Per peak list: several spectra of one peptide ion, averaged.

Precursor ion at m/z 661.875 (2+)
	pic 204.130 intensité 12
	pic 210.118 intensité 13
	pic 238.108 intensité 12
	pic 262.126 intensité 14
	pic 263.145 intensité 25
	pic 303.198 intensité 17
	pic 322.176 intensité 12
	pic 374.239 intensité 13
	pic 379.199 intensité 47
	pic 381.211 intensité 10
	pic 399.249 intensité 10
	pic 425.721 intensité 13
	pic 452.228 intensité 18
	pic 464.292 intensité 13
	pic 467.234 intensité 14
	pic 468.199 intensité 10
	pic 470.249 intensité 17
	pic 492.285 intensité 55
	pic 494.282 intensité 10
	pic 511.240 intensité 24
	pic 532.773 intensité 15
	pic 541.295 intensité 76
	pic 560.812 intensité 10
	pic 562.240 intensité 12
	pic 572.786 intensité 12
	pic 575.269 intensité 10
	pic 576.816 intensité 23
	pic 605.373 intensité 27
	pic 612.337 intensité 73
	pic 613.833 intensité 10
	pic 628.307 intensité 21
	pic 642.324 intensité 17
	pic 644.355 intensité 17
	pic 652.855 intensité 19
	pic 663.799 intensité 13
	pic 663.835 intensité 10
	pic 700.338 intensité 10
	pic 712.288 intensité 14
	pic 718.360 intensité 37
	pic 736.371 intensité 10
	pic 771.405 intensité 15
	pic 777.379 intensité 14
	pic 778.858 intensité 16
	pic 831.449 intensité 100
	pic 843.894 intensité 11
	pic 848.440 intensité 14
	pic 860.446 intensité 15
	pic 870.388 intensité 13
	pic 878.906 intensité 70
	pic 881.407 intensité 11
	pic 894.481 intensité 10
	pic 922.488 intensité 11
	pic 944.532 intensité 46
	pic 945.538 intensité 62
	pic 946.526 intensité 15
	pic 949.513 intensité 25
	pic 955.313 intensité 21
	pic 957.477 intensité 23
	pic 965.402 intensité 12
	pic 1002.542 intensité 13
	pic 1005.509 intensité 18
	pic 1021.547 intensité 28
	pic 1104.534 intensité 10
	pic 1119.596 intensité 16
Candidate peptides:
1. VAAHILQDTAVGK, 99%
Chemical formula: C58H99N17O18; Calculated mass: 1321.7354 Da; Matched intensity: 48%; Residues the ladder does not order: Q7-D8, G12-K13
Peak annotations:
204.130  y2
303.198  y3
374.239  y4
718.360  y7
831.449  y8
944.532  y9
541.295  y10^2
576.816  y11^2
612.337  y12^2
379.199  b4
492.285  b5
605.373  b6
848.440  b8
949.513  b9
1119.596  b11
700.338  y7-H2O
532.773  y10-NH3^2
1002.542  b10-H2O
464.292  a5
652.855  parent-H2O^2
470.249  internal-ILQD

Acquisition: The analysed material came from Zea mays. Ion dissociation was performed by CID.